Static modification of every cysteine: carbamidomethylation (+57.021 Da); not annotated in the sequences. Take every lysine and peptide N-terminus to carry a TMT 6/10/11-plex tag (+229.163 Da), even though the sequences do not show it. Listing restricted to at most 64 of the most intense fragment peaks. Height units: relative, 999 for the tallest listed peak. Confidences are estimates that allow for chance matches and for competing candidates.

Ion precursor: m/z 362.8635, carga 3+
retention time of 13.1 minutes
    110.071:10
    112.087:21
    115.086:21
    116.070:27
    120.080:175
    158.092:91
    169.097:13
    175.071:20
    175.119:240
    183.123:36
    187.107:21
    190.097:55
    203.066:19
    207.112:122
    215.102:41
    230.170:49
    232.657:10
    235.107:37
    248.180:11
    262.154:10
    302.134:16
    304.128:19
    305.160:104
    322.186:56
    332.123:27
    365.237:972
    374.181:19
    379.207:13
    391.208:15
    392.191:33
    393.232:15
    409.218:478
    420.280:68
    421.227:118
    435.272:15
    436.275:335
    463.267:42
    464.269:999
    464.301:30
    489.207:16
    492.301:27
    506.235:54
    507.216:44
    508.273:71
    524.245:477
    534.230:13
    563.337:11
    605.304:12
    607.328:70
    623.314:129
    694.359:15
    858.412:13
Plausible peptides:
- AYVDSFR [strong]
Elemental formula: C47[13C]4H76N11[15N]O14
Theoretical neutral mass: 1085.5708 Da
Matched intensity: 67%
Bonds covered: 5 of 6
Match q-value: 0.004
From protein: Glucoamylase (CTHT_0002240, G0RZA2)
Protein's organism: Chaetomium thermophilum
Precursor neutral mass: 1085.569 Da
What each peak is:
* 112.09 = R-NH3 immonium
* 120.08 = F immonium
* 158.09 = y1-NH3
* 175.07 = internal DS-CO
* 175.12 = y1
* 187.11 = internal VD-CO
* 203.07 = internal DS
* 207.11 = internal SF-CO
* 215.10 = internal VD
* 230.17 = cleaved tag
* 235.11 = internal SF
* 302.13 = internal VDS
* 305.16 = y2-NH3
* 322.19 = y2
* 391.21 = y3-H2O
* 392.19 = y3-NH3
* 409.22 = y3
* 436.28 = a2
* 464.27 = b2
* 506.24 = y4-H2O
* 507.22 = y4-NH3
* 524.25 = y4
* 563.34 = b3
* 605.30 = y5-H2O
* 623.31 = y5

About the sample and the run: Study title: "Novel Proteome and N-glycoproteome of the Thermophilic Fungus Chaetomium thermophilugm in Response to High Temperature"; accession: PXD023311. Species: Thermochaetoides thermophila. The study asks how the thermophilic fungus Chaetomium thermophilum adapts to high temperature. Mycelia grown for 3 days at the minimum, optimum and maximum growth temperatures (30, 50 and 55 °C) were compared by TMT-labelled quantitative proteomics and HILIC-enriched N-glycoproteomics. Sample conditions: strain: CGMCC 3.17990; material: mycelium; medium: CCM medium; time: 3 days growth; temperature: 30, 50 and 55 °C mixed in one TMT set; fraction: 10. The protease used was trypsin. Mass spectrometer: Q Exactive Plus. Fragmentation method: HCD.